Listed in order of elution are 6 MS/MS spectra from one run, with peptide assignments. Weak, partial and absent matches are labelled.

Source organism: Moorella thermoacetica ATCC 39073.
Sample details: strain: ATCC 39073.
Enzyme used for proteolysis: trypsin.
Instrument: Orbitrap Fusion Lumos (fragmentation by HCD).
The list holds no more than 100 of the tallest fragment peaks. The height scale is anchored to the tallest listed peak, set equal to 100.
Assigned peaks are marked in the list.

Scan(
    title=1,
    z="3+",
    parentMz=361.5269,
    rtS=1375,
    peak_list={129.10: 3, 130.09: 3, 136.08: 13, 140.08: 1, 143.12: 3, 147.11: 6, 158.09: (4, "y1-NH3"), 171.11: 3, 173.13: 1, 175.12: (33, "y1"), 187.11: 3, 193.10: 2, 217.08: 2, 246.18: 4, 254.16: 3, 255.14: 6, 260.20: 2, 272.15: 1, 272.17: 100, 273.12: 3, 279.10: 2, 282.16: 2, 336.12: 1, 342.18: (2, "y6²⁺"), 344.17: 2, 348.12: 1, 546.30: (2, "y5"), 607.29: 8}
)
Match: GMIPHNSLGR with an M+1 precursor (55%)

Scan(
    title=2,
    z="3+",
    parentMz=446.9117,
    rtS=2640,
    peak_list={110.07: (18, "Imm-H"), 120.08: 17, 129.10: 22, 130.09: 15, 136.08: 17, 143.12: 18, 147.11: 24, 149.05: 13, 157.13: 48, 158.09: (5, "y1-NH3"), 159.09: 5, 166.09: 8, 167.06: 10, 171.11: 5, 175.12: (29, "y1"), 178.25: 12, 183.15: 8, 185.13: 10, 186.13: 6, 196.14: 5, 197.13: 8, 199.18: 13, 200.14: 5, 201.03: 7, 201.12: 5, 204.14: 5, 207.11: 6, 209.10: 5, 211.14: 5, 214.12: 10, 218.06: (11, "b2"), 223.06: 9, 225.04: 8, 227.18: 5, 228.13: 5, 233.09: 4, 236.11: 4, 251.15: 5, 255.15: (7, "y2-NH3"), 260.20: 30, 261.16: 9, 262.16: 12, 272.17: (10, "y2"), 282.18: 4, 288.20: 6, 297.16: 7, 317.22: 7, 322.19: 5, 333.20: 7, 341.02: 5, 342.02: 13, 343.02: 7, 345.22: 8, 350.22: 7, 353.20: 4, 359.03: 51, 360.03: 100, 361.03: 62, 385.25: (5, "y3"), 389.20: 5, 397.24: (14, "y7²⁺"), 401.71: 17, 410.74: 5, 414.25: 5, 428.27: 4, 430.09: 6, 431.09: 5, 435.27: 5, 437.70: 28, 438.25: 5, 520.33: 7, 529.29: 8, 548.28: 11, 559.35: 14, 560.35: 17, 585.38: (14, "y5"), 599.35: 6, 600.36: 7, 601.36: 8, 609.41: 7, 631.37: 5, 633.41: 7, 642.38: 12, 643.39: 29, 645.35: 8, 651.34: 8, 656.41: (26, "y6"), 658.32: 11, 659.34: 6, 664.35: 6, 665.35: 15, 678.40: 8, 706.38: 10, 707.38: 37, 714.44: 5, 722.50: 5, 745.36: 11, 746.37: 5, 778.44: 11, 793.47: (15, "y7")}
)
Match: GC[+57.0215]VNLHASLLPR with an M+2 precursor (90%)
Molecular formula: C57H97N19O16S
Backbone bonds with an ion: 7 of 11
Stretches of unproven order: G1-C2, V3-L5, S8-L9

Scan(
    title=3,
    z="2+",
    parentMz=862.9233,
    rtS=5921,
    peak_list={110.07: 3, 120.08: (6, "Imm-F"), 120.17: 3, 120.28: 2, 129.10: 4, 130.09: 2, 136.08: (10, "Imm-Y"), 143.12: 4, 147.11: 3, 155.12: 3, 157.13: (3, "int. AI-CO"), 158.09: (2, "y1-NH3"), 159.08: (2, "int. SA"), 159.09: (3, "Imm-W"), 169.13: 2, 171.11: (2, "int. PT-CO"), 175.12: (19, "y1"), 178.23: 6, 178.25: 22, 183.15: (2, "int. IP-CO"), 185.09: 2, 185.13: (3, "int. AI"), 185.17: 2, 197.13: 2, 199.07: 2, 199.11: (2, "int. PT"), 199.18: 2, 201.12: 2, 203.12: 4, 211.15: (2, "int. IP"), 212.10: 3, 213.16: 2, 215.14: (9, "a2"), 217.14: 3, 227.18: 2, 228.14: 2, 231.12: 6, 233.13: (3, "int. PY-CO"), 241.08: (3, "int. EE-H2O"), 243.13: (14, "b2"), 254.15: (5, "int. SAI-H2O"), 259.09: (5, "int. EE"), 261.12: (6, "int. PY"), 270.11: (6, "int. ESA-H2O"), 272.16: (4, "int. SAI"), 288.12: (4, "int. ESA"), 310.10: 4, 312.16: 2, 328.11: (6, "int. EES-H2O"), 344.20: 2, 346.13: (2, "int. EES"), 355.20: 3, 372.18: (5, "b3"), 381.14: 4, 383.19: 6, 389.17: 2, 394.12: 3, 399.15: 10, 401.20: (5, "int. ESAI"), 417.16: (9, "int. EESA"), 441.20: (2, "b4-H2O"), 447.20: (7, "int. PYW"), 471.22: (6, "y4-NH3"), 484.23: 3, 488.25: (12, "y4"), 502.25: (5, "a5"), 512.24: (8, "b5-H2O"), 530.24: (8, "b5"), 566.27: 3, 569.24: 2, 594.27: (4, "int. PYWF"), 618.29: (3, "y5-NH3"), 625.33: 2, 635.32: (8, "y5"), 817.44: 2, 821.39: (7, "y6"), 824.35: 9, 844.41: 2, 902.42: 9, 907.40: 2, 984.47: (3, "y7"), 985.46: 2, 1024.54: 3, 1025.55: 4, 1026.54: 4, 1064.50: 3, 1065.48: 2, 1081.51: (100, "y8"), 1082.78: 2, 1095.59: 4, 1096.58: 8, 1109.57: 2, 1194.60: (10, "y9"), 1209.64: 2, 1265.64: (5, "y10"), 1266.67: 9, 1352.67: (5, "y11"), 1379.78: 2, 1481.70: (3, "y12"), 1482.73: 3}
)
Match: IEESAIPYWFPTDR with an M+1 precursor (99%)
Molecular formula: C81H114N18O24
Backbone bonds with an ion: 10 of 13
Protein's organism: Moorella thermoacetica
Stretches of unproven order: I1-E2, P11-D13

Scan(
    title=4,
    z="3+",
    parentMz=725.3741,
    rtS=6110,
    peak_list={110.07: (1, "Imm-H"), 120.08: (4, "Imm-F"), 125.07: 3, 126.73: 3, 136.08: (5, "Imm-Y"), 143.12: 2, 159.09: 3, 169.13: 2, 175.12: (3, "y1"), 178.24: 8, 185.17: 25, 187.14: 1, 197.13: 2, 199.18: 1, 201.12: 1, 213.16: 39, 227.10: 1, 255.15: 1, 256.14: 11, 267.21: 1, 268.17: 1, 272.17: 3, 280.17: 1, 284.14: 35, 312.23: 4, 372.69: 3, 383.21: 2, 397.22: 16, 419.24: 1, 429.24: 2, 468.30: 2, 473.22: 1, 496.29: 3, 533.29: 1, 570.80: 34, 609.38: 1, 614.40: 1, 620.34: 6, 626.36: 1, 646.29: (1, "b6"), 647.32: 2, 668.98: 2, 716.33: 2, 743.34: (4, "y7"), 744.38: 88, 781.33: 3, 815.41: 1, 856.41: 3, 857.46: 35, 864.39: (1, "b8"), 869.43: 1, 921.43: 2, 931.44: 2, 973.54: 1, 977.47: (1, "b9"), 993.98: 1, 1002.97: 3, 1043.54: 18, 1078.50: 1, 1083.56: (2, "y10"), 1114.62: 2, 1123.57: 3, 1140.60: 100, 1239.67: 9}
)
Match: YPEAANFALLNLLGSHDTAR with an M+1 precursor (70%)

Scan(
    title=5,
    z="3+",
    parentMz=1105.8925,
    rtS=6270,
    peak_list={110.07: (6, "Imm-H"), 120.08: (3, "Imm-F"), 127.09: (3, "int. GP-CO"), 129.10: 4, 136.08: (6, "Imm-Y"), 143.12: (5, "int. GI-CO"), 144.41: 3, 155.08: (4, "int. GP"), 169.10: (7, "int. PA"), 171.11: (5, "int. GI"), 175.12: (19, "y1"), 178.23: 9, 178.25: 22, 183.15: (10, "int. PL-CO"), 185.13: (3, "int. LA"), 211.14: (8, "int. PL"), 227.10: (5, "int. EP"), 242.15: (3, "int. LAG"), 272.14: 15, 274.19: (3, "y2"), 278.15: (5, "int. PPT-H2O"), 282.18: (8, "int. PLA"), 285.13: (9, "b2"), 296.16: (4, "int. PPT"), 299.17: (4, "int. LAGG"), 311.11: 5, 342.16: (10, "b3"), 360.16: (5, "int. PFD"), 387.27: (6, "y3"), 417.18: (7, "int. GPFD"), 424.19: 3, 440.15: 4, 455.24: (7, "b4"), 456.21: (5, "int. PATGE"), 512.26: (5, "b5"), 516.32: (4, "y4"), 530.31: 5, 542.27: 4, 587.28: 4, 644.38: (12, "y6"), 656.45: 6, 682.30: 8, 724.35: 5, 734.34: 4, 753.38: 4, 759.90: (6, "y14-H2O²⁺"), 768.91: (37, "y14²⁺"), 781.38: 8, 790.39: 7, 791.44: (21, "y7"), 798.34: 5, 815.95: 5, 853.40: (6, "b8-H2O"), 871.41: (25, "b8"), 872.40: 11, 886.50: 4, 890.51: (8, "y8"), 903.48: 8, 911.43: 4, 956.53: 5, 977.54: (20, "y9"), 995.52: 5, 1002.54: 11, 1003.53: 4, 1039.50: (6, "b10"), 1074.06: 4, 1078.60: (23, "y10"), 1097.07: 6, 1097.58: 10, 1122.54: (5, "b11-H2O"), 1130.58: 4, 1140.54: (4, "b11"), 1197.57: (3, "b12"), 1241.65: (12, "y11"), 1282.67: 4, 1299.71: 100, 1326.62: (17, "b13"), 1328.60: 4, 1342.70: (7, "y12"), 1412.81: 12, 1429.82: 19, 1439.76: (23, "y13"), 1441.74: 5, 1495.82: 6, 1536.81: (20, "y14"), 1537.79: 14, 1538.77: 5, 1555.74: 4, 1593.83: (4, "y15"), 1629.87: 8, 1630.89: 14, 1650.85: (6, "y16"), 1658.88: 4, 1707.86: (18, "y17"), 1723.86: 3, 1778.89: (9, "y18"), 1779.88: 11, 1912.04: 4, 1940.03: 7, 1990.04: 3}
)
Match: FHGIGPFDPATGEPLAGGGPPTYTSVFGAELVR with an M+1 precursor (99%)
Molecular formula: C153H224N38O45
Backbone bonds with an ion: 26 of 32
Stretches of unproven order: F1-H2, P6-D8, P9-A10, P14-L15, G28-A29

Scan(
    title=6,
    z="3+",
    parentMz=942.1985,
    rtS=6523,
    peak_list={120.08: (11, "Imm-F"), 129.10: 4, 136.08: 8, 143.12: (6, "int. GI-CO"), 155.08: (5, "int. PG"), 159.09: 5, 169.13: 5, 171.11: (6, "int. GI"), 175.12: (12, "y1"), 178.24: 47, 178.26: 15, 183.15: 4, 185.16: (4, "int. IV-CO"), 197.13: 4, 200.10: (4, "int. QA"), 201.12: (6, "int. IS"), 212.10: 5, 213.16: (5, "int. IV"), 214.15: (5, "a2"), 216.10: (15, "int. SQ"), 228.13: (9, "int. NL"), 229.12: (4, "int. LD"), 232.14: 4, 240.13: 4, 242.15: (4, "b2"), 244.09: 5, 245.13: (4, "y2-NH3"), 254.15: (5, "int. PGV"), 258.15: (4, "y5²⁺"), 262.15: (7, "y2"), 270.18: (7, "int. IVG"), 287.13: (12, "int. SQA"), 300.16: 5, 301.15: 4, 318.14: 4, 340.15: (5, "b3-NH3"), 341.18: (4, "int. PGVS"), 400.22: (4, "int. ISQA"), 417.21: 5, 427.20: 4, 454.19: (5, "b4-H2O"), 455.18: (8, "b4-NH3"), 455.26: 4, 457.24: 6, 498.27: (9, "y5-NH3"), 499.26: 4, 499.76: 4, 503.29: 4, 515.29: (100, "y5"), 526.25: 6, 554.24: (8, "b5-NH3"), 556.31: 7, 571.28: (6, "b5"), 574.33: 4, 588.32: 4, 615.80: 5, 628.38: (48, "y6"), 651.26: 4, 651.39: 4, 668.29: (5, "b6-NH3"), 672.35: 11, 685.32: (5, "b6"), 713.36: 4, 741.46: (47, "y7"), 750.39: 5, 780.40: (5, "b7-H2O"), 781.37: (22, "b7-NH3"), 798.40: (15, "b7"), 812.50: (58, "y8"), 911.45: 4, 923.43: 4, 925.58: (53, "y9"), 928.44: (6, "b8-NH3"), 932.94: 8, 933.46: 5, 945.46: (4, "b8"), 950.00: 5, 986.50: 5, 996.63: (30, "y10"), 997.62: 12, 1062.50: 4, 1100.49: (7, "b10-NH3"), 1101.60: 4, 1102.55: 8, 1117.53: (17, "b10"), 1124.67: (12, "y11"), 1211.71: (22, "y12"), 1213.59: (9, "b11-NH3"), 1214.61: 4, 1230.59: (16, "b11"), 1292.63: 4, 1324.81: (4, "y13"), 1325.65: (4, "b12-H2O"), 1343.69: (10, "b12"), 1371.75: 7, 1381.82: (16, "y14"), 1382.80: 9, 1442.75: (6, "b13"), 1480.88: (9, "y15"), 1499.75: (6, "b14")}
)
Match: QLDDVNLFDGIIVGISQALAIIPGVSR with an M+1 precursor (99%)
Molecular formula: C127H211N33O39
Backbone bonds with an ion: 20 of 26
Stretches of unproven order: Q1-L2, D3-V5, D9-G10, P23-V25